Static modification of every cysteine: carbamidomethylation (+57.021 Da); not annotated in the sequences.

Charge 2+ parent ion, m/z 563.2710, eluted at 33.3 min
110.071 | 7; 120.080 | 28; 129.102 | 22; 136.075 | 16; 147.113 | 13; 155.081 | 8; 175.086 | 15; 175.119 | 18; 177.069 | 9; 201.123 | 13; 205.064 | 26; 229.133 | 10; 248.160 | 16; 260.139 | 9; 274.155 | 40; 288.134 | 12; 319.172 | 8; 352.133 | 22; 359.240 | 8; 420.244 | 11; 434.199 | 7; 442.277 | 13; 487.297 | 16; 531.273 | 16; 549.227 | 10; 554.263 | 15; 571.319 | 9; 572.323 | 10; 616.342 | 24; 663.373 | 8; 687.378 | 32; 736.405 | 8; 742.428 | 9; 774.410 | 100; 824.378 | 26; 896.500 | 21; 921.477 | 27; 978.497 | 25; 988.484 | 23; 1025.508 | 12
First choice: M[+15.9949]GFSAEQLAR
Est. probability: 0.95
Chemical formula: C47H76N14O16S | Precursor mass error: -0.9 ppm | Backbone bonds with an ion: 8 of 9 | Measured neutral mass: 1124.527 Da | Stretches of unproven order: L8-A9
Peak identities:
110.071 | 7 <?>; 120.080 | 28 <Imm-F>; 129.102 | 22 <?>; 136.075 | 16 <?>; 147.113 | 13 <?>; 155.081 | 8 <?>; 175.086 | 15 <?>; 175.119 | 18 <y1>; 177.069 | 9 <a2>; 201.123 | 13 <?>; 205.064 | 26 <b2>; 229.133 | 10 <?>; 248.160 | 16 <?>; 260.139 | 9 <?>; 274.155 | 40 <?>; 288.134 | 12 <b3-CH4SO>; 319.172 | 8 <?>; 352.133 | 22 <b3>; 359.240 | 8 <y3>; 420.244 | 11 <?>; 434.199 | 7 <?>; 442.277 | 13 <?>; 487.297 | 16 <y4>; 531.273 | 16 <p-CH4SO++>; 549.227 | 10 <?>; 554.263 | 15 <p-H2O++>; 571.319 | 9 <?>; 572.323 | 10 <?>; 616.342 | 24 <y5>; 663.373 | 8 <?>; 687.378 | 32 <y6>; 736.405 | 8 <?>; 742.428 | 9 <?>; 774.410 | 100 <y7>; 824.378 | 26 <?>; 896.500 | 21 <?>; 921.477 | 27 <y8>; 978.497 | 25 <y9>; 988.484 | 23 <?>; 1025.508 | 12 <?>

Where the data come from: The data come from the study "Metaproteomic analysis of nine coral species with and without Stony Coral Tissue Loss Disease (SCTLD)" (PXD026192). Sample conditions: organism: Dichocoenia stokesii; material: coral nubbin (tissue with skeleton). Cleaved with trypsin. MS instrument: Orbitrap Fusion Lumos.